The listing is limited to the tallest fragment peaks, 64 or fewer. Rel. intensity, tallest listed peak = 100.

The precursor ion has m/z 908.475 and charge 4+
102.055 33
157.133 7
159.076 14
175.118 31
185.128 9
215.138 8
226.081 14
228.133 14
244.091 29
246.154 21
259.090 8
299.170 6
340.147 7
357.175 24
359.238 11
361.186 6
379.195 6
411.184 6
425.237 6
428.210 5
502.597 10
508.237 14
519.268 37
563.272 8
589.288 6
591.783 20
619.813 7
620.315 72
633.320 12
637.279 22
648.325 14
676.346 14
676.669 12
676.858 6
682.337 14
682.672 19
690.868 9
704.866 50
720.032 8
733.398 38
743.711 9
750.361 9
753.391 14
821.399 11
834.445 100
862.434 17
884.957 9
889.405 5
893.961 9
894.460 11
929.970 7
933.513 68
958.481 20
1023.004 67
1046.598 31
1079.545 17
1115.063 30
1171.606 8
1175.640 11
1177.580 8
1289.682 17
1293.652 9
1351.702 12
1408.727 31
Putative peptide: SGNTFRPEVH(cam)LLPPPSEELALNELVTLTC(cam)LAR
Est. probability: 70%
Other possibilities: something unlisted - 30%
Precursor neutral mass: 3629.871 Da
Fragment ions:
- immonium E, 102.055
- LA-CO internal, 157.133
- y1, 175.118
- LA internal, 185.128
- TL internal, 215.138
- NE-H2O internal, 226.081
- LN internal, 228.133
- NE internal, 244.091
- y2, 246.154
- EE internal, 259.090
- ALN internal, 299.170
- LNE internal, 357.175
- y3, 359.238
- PPPS internal, 379.195
- PPSE internal, 411.184
- ALNE internal, 428.210
- b13+++, 502.597
- PPPSE internal, 508.237
- y4, 519.268
- b10++, 591.783
- y5, 620.315
- PPPSEE internal, 637.279
- b11++, 648.325
- b18+++, 682.337
- b18+++ M+1, 682.672
- b12++, 704.866
- b19+++, 720.032
- y6, 733.398
- b20+++, 743.711
- b13++, 753.391
- y7, 834.445
- b23+++, 862.434
- b16-H2O++, 884.957
- b8, 889.405
- b16++, 893.961
- b16++ M+1, 894.460
- y8, 933.513
- b17++, 958.481
- b18++, 1023.004
- y9, 1046.598
- b19++, 1079.545
- b20++, 1115.063
- b21++, 1171.606
- y10, 1175.640
- y11, 1289.682
- b12, 1408.727

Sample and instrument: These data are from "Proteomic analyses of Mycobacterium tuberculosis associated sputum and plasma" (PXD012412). Species listed for the study: Mycobacterium tuberculosis and Homo sapiens. Sample conditions: extract: FASP tryptic digest. The digestion used trypsin. Measured on Q Exactive (HCD).